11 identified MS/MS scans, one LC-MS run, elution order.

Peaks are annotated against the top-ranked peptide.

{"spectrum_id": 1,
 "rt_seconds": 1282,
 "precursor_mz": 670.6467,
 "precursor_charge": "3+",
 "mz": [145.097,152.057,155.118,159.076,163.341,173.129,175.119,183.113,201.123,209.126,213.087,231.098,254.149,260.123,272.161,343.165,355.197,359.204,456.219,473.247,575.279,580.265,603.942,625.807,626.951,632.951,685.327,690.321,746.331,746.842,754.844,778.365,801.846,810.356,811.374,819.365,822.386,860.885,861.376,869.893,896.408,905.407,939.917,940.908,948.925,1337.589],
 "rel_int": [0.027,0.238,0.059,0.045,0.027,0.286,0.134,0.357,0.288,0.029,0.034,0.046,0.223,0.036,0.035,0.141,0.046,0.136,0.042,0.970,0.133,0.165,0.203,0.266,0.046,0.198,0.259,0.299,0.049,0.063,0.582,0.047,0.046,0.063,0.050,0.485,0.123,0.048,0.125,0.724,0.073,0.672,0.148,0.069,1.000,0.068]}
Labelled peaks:
- 175.119: y1 +R
- 359.204: y3 +PS
- 473.247: y4 +N
- 685.327: y6 +PD
- 343.165: y6(2+)
- 822.386: y7 +H
- 575.279: y10(2+) +GNR
- 625.807: y11(2+) +T
- 690.321: y12(2+) +E
- 754.844: y13(2+) +E
- 819.365: y14(2+) +E
- 869.893: y15(2+) +T
- 580.265: y15(3+)
- 905.407: y16(2+) +A
- 603.942: y16(3+)
- 948.925: y17(2+) +S
- 632.951: y17(3+)
- 201.123: b2 +LS
- 272.161: b3 +A
- 861.376: b8
- 456.219: y4-17
- 746.331: y13-17(2+)
- 810.356: y14-18(2+)
- 860.885: y15-18(2+)
- 896.408: y16-18(2+)
- 939.917: y17-18(2+)
- 183.113: b2-18
- 254.149: b3-18
- 355.197: b4-18
- 173.129: a2
- 159.076: internal SA
- 213.087: internal PD
- 231.098: internal TE
- 260.123: internal SAT
Best match: LSATEEETGNRHPDNPSR (confidence 99%)
Modified residues: none; From protein: DUF2828 domain-containing protein (PANT1444_LOCUS16734, A0A7S0F598)

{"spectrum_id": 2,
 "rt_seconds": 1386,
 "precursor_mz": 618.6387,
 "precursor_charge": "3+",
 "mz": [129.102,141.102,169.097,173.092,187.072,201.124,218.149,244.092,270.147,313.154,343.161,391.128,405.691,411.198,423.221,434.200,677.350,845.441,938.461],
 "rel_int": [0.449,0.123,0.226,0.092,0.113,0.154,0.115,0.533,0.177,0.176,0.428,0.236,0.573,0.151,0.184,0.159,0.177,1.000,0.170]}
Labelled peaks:
- 218.149: y2 +AK
- 677.350: y7
- 845.441: y9 +PA
- 423.221: y9(2+)
- 244.092: b2 +QD
- 343.161: b3 +V
- 129.102: y1-18
- 201.124: y2-17
- 141.102: internal PA-28
- 169.097: internal PA
- 173.092: internal AT
- 270.147: internal PAT
- 411.198: internal PAGGQ
Best match: QDVPAGGQGGAAPATSEAAAK (confidence 90%)
Modified residues: none; From protein: Uncharacterized protein (PANT1444_LOCUS8031, A0A7S0EH00)

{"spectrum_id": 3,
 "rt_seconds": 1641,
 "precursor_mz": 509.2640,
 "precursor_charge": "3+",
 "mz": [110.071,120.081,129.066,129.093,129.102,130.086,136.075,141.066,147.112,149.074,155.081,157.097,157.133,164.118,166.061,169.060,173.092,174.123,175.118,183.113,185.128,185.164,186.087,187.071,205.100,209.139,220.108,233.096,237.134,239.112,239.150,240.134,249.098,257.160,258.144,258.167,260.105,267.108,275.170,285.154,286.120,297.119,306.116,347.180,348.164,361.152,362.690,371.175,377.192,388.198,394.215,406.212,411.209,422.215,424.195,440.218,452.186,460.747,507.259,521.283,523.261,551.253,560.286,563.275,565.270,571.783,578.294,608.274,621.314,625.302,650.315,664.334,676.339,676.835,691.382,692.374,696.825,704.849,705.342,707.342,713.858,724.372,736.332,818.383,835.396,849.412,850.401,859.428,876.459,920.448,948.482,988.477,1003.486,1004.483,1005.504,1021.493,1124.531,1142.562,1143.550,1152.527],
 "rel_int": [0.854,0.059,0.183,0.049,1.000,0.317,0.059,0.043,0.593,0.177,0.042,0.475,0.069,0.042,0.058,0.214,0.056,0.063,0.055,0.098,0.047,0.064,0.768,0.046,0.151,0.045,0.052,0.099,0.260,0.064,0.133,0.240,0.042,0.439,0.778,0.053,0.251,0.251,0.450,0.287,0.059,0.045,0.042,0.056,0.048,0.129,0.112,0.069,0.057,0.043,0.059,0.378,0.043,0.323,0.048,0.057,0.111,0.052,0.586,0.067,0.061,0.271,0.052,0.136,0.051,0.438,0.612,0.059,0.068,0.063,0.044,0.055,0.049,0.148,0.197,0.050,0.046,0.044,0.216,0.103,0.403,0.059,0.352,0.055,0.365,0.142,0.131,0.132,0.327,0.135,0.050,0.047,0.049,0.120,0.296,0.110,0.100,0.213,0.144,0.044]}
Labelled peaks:
- 147.112: y1 +K
- 275.170: y2 +Q
- 406.212: y3 +M
- 507.259: y4 +T
- 578.294: y5 +A
- 691.382: y6 +L
- 876.459: y8 +GQ
- 1005.504: y9 +E
- 1142.562: y10 +H
- 571.783: y10(2+)
- 621.314: y11(2+) +V
- 713.858: y13(2+) +GQ
- 157.097: b2 +VG
- 285.154: b3 +Q
- 521.283: b5 +VH
- 650.315: b6 +E
- 707.342: b7 +G
- 835.396: b8 +Q
- 948.482: b9 +L
- 130.086: y1-17
- 258.144: y2-17
- 388.198: y3-18
- 560.286: y5-18
- 859.428: y8-17
- 988.477: y9-17
- 563.275: y10-17(2+)
- 676.339: y12-18(2+)
- 676.835: y12-17(2+)
- 704.849: y13-18(2+)
- 705.342: y13-17(2+)
- 818.383: b8-17
- 129.102: a2
- 257.160: a3
- 155.081: internal AT-18
- 157.133: internal LA-28
- 169.060: internal EG-18
- 173.092: internal AT
- 185.128: internal LA
- 186.087: internal GQ
- 187.071: internal EG
- 205.100: internal TM-28
- 209.139: internal VH-28
- 233.096: internal TM
- 237.134: internal VH
- 239.112: internal HE-28
- 249.098: internal HE-18
- 260.105: internal MQ
- 267.108: internal HE
- 361.152: internal TMQ
- 422.215: internal GQVH
- 452.186: internal HEGQ
- 110.071: imm H
Best match: VGQVHEGQLATMQK (confidence 99%)
Modified residues: none; From protein: 50S ribosomal protein L35 (PANT1444_LOCUS186, A0A7S0H8E6)

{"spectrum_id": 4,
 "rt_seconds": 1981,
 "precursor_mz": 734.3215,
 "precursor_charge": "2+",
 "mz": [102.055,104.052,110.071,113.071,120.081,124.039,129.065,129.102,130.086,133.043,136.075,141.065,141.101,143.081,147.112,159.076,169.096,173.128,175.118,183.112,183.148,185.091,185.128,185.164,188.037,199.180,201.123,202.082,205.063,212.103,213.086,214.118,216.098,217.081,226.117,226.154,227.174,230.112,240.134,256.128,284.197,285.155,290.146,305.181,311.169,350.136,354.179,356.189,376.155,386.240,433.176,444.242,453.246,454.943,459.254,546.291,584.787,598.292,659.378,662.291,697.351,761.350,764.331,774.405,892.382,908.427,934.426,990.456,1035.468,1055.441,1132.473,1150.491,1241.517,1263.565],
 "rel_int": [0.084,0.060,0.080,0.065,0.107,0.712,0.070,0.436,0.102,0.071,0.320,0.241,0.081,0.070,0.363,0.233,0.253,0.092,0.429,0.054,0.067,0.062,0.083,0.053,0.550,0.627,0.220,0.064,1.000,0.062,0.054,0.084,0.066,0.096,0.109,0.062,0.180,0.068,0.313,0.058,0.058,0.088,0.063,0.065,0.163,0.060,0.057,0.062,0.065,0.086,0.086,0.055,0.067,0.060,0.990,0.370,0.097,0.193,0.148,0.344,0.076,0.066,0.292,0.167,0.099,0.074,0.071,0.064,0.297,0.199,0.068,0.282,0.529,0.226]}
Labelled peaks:
- 147.112: y1 +K
- 305.181: y3 +GT
- 459.254: y5 +PG
- 546.291: y6 +S
- 659.378: y7 +L
- 774.405: y8 +D
- 934.426: y9 +C[Carbamidomethyl]
- 1035.468: y10 +T
- 1150.491: y11 +D
- 1263.565: y12 +L
- 205.063: b2 +GM[Oxidation]
- 433.176: b4 +LD
- 129.102: y1-18
- 130.086: y1-17
- 1132.473: y11-18
- 141.065: b2-64
- 212.103: internal PGG
- 216.098: internal GGT
- 376.155: internal M[Oxidation]LD
- 104.052: imm M
- 133.043: imm C(cam)
Best match: GM[Oxidation]LDTC[Carbamidomethyl]DLSPGGTK (confidence 90%)
Modified residues: oxidation on M2 and carbamidomethylation on C6; From protein: HMG box domain-containing protein (PANT1444_LOCUS9075, A0A7S0EI77)

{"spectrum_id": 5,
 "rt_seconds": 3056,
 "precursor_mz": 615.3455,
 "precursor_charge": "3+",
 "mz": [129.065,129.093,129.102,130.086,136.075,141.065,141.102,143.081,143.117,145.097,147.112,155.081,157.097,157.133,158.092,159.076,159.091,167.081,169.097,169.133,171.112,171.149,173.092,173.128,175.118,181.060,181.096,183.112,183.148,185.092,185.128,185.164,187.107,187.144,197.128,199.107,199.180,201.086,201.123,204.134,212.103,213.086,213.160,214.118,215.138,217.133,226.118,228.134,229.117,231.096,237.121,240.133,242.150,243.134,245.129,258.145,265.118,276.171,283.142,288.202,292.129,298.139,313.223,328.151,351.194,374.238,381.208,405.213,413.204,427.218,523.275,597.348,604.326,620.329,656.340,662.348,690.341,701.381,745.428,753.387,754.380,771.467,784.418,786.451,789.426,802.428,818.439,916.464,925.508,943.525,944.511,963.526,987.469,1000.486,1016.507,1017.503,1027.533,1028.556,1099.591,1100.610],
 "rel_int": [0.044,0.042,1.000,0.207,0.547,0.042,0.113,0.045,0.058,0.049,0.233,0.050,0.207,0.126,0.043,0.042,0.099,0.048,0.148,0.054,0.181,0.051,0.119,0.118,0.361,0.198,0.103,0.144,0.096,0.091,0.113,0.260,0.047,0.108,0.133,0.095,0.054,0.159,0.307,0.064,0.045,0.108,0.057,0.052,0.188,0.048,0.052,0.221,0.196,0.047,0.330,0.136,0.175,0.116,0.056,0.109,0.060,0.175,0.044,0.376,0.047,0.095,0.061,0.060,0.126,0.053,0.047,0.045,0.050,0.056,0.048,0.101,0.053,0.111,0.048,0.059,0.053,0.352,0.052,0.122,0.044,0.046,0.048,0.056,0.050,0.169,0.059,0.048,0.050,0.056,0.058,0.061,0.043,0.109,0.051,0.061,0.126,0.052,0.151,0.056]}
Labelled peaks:
- 147.112: y1 +K
- 374.238: y3 +VQ
- 604.326: y5 +TE
- 701.381: y6 +P
- 351.194: y6(2+)
- 802.428: y7 +T
- 1099.591: y10 +PTV
- 157.097: b2 +VG
- 228.134: b3 +A
- 745.428: b7
- 943.525: b9 +PT
- 130.086: y1-17
- 258.145: y2-17
- 784.418: y7-18
- 925.508: b9-18
- 129.102: a2
- 242.150: internal GAI
- 328.151: internal EPT
- 405.213: internal FKE
- 427.218: internal EPTV
Best match: VGAIFKEPTVTPTEVQK (confidence 99%)
Modified residues: none; From protein: EF-hand domain-containing protein (PANT1444_LOCUS1744, A0A7S0HCV4)

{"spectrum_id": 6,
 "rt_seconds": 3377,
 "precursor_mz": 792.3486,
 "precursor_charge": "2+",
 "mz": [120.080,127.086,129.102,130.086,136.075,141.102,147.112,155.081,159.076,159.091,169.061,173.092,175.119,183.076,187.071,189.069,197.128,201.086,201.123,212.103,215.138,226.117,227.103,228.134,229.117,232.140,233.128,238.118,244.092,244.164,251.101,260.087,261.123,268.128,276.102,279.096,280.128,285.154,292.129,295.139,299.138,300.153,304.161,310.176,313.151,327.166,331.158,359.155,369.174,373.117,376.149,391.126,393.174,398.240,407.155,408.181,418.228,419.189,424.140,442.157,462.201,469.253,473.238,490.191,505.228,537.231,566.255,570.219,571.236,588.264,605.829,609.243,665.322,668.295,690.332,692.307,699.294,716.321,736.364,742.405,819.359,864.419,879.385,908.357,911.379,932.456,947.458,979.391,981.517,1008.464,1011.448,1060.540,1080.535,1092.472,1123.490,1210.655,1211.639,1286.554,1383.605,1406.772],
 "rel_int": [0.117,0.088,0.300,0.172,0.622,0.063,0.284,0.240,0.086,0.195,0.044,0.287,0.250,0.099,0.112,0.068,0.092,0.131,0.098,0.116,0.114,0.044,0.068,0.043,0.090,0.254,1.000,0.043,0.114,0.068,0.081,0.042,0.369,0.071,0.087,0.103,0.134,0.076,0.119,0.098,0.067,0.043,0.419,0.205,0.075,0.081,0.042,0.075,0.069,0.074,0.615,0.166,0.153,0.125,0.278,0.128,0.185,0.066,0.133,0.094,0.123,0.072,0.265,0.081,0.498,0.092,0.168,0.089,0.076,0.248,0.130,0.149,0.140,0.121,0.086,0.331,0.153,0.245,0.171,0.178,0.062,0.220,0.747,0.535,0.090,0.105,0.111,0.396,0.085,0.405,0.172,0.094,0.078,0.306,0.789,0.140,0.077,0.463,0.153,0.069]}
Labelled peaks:
- 175.119: y1 +R
- 304.161: y2 +E
- 419.189: y3 +D
- 566.255: y4 +F
- 665.322: y5 +V
- 736.364: y6 +A
- 864.419: y7 +Q
- 1011.448: y8 +M[Oxidation]
- 187.071: b2 +EG
- 947.458: y8-64
- 1060.540: y9-64
- 169.061: b2-18
- 442.157: b5-18
- 159.076: a2
- 120.080: imm F
Best match: EGEGSLM[Oxidation]QAVFDER (confidence 90%)
Modified residues: oxidation on M7; From protein: Zeta-carotene desaturase, chloroplastic/chromoplastic (PANT1444_LOCUS20762, A0A7S0I513)

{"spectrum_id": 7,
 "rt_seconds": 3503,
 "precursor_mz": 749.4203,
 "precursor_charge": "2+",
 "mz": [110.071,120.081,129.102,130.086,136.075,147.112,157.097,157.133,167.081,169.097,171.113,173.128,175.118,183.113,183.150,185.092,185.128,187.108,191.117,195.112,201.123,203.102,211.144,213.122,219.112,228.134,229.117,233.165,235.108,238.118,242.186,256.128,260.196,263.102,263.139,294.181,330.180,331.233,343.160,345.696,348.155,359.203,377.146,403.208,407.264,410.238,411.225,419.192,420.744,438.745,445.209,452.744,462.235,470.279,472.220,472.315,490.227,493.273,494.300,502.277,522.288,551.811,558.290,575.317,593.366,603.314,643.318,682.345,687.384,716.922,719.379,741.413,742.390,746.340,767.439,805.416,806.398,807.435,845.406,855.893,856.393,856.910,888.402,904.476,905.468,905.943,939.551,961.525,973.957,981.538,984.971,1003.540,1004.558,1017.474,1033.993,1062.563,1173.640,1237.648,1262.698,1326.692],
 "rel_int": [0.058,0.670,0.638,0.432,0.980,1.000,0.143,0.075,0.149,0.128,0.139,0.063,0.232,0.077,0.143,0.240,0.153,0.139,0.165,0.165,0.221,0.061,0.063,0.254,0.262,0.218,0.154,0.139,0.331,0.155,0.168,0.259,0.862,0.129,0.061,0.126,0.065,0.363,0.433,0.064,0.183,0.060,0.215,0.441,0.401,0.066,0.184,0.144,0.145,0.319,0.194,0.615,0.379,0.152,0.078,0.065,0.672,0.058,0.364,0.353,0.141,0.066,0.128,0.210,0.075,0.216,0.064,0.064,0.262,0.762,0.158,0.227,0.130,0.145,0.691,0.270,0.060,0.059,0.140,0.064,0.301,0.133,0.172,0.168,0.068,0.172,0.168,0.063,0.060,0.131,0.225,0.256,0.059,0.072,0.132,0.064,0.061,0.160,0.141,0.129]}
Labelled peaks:
- 147.112: y1 +K
- 260.196: y2 +I
- 407.264: y3 +F
- 494.300: y4 +S
- 593.366: y5 +V
- 242.186: b2 +KI
- 905.468: b7
- 129.102: y1-18
- 130.086: y1-17
- 110.071: imm H
- 120.081: imm F
Best match: KIHQNFHVSFIK (confidence 99%)
Modified residues: none; From protein: Serine/threonine-protein phosphatase 4 regulatory subunit 3-like central domain-containing protein (PANT1444_LOCUS16749, A0A7S0HVM9)

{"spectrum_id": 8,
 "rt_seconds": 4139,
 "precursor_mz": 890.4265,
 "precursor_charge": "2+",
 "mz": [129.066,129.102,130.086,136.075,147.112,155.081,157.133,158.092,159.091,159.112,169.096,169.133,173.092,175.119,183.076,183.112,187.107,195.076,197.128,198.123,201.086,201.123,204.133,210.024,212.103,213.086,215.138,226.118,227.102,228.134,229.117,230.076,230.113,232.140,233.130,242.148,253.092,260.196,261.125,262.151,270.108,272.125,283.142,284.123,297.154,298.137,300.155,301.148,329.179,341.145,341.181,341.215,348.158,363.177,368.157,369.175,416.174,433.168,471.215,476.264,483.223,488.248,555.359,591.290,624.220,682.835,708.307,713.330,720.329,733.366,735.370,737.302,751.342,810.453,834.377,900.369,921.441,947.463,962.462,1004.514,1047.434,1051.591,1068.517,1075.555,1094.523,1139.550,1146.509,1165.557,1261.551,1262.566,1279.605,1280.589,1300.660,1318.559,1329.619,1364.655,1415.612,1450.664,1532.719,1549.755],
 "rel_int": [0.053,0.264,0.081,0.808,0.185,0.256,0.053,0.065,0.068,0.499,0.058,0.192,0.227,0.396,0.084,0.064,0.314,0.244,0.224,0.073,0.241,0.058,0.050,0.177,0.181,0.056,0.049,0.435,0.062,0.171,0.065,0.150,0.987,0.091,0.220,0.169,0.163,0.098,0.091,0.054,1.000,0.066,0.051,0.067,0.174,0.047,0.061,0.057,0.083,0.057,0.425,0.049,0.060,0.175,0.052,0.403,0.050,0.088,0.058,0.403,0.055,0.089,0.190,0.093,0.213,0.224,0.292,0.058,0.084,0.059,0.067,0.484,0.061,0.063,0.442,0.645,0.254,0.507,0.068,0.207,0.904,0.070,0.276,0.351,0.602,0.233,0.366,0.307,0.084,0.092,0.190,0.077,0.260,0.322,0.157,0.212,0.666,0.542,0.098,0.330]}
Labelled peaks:
- 147.112: y1 +K
- 260.196: y2 +L
- 735.370: y6
- 921.441: y7 +W
- 1068.517: y8 +F
- 1139.550: y9 +A
- 1364.655: y11 +PQ
- 682.835: y11(2+)
- 187.107: b2 +SV
- 301.148: b3 +N
- 416.174: b4 +D
- 129.102: y1-18
- 130.086: y1-17
- 1004.514: y8-64
- 1075.555: y9-64
- 1300.660: y11-64
- 169.096: b2-18
- 283.142: b3-18
- 284.123: b3-17
- 159.112: a2
- 159.091: imm W
Best match: SVNDPQAFWM[Oxidation]EQALK (confidence 90%)
Modified residues: oxidation on M10; From protein: Acetyl-coenzyme A synthetase (PANT1444_LOCUS16817, A0A7S0F3D3)
Probable co-eluting peptide: TQVGNNAFLNEDLMGR, 2+, precursor 889.93. Ions: y1 175.119, b2 230.113, y2 232.140, b3 329.179, y3 363.177, y4 476.264, y5 591.290, y6 720.329, y7 834.377, y8 947.463, y9 1094.523, y10 1165.557, y11 1279.605, y13 1450.664

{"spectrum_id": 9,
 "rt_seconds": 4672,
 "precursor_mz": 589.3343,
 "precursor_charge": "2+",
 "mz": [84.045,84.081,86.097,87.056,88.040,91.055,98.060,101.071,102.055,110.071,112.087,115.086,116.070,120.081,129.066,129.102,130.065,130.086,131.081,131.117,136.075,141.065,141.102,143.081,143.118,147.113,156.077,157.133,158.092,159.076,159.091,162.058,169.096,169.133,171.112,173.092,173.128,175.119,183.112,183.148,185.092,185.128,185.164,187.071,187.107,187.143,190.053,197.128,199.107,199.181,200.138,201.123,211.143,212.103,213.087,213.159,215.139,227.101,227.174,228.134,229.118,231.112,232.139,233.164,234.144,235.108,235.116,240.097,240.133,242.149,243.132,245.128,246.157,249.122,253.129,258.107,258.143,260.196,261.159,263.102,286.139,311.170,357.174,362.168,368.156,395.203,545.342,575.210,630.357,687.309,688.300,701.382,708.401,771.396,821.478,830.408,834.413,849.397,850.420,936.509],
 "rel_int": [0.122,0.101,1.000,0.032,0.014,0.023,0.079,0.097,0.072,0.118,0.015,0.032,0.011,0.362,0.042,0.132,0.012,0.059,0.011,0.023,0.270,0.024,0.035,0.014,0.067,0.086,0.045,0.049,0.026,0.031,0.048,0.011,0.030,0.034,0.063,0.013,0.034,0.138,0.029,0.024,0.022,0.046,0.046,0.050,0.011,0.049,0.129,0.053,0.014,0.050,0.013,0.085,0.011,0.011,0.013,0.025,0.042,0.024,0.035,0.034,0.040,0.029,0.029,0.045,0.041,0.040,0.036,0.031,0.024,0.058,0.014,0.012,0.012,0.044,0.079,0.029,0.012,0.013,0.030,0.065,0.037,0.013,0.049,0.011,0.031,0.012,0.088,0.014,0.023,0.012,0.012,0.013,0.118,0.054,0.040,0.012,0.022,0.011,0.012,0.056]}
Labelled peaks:
- 175.119: y1 +R
- 545.342: y5
- 708.401: y6 +Y
- 821.478: y7 +L
- 936.509: y8 +D
- 129.066: b2 +AG
- 242.149: b3 +L
- 357.174: b4 +D
- 158.092: y1-17
- 771.396: b8-18
- 101.071: a2
- 240.133: internal GVT-18
- 258.143: internal GVT
- 286.139: internal GLD
- 86.097: imm L/I
- 88.040: imm D
- 112.087: imm R-17
- 136.075: imm Y
Best match: AGLDLYGVTLR (confidence 99%)
Modified residues: none; From protein: Uncharacterized protein (PANT1444_LOCUS20710, A0A7S0I4Z8)

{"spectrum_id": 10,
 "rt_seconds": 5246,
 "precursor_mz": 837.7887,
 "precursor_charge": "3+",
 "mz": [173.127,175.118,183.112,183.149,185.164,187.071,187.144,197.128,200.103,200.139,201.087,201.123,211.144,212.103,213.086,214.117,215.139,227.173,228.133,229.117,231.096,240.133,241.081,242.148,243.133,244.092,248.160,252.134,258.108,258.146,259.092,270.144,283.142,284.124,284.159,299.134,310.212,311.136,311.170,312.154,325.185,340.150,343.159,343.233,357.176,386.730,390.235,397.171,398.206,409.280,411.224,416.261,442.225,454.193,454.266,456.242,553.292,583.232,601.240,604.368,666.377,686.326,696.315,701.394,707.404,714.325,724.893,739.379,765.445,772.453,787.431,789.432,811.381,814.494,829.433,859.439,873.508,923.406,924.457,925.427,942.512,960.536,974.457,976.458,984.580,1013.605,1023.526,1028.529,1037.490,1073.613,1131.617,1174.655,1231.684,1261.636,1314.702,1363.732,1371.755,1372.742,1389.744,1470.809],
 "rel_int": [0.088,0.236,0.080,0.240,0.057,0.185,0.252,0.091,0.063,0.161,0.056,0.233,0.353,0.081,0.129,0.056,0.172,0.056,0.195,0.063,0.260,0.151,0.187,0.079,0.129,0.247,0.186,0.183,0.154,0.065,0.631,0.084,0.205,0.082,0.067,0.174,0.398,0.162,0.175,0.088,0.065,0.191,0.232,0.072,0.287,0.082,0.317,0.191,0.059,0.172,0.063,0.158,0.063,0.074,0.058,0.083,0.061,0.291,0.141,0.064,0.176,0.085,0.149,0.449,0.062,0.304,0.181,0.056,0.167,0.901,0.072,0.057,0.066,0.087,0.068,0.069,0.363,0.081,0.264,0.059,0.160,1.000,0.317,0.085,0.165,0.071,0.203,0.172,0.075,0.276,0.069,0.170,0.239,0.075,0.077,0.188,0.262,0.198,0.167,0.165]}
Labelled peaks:
- 248.160: y2 +TK
- 390.235: y4 +AA
- 604.368: y6 +TI
- 772.453: y8 +PA
- 386.730: y8(2+)
- 873.508: y9 +T
- 960.536: y10 +S
- 1073.613: y11 +I
- 1174.655: y12 +T
- 1231.684: y13 +G
- 1389.744: y15 +GT
- 259.092: b2 +EE
- 601.240: b6
- 714.325: b7 +L
- 811.381: b8 +P
- 924.457: b9 +I
- 1023.526: b10 +V
- 942.512: y10-18
- 1314.702: y14-18
- 1371.755: y15-18
- 1372.742: y15-17
- 1470.809: y16-18
- 241.081: b2-18
- 340.150: b3-18
- 397.171: b4-18
- 454.193: b5-18
- 583.232: b6-18
- 696.315: b7-18
- 231.096: a2
- 173.127: internal IS-28
- 183.112: internal IS-18
- 183.149: internal LP-28
- 187.071: internal GE
- 187.144: internal TI-28
- 197.128: internal TI-18
- 201.123: internal IS
- 211.144: internal LP
- 214.117: internal VGG
- 215.139: internal TI
- 229.117: internal EV
- 240.133: internal VGT-18
- 243.133: internal EL
- 244.092: internal GGE
- 252.134: internal TPA-18
- 258.146: internal VGT
- 270.144: internal TPA
- 310.212: internal PIV
- 343.159: internal EVGG
- 357.176: internal GGEL
- 409.280: internal PIVV
- 454.266: internal PATIA
Best match: EEVGGELPIVVGTGTISTPATIAATK (confidence 99%)
Modified residues: none; From protein: 4-hydroxy-tetrahydrodipicolinate synthase (PANT1444_LOCUS12513, A0A7S0ES80)

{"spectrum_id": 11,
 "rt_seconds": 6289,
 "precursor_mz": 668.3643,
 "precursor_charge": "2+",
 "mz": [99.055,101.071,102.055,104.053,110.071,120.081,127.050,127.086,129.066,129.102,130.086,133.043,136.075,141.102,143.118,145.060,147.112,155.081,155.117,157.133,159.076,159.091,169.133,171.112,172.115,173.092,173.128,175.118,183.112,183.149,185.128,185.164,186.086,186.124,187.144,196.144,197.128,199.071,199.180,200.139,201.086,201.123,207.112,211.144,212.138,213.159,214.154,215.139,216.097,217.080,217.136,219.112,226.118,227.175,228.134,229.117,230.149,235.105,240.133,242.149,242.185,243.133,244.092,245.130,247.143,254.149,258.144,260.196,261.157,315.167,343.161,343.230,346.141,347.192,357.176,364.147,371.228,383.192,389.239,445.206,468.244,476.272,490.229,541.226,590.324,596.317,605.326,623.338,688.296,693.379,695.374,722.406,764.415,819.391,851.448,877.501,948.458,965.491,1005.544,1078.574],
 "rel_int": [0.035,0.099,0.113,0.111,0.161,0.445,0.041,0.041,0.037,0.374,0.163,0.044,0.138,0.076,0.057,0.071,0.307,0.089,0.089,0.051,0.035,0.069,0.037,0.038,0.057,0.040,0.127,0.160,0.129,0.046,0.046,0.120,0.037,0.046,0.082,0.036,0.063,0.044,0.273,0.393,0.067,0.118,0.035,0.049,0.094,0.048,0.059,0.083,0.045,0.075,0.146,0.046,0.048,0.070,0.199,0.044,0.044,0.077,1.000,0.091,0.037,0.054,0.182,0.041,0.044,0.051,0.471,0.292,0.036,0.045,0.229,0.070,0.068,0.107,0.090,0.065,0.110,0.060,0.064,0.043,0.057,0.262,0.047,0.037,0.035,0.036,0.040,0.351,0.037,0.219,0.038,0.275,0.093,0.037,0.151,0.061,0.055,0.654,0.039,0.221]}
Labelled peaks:
- 147.112: y1 +K
- 260.196: y2 +L
- 389.239: y3 +E
- 476.272: y4 +S
- 623.338: y5 +F
- 722.406: y6 +V
- 851.448: y7 +E
- 965.491: y8 +N
- 1078.574: y9 +I
- 145.060: b2 +GS
- 258.144: b3 +L
- 371.228: b4 +I
- 129.102: y1-18
- 130.086: y1-17
- 242.185: y2-18
- 605.326: y5-18
- 948.458: y8-17
- 127.050: b2-18
- 240.133: b3-18
- 468.244: b5-17
- 695.374: b7-18
- 230.149: a3
- 343.230: a4
- 173.128: internal SL-28
- 183.112: internal SL-18
- 199.071: internal SE-18
- 199.180: internal LI-28
- 200.139: internal IN-28
- 201.123: internal SL
- 207.112: internal FS-28
- 215.139: internal EL-28
- 216.097: internal NE-28
- 217.080: internal SE
- 227.175: internal LI
- 228.134: internal IN
- 229.117: internal EV
- 235.105: internal FS
- 243.133: internal EL
- 244.092: internal NE
- 247.143: internal VF
- 343.161: internal NEV
- 346.141: internal FSE-18
- 357.176: internal INE
- 364.147: internal FSE
- 490.229: internal NEVF
- 102.055: imm E
- 120.081: imm F
Best match: GSLINEVFSELK (confidence 90%)
Modified residues: none; From protein: Uncharacterized protein (PANT1444_LOCUS3472, A0A7S0E3T2)

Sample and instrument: The biological source of the sample is Phaeocystis antarctica. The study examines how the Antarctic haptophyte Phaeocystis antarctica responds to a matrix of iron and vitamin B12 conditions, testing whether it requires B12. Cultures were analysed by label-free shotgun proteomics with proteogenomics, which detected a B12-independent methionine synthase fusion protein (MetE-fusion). Protein cleavage by trypsin. Spectra from Q Exactive.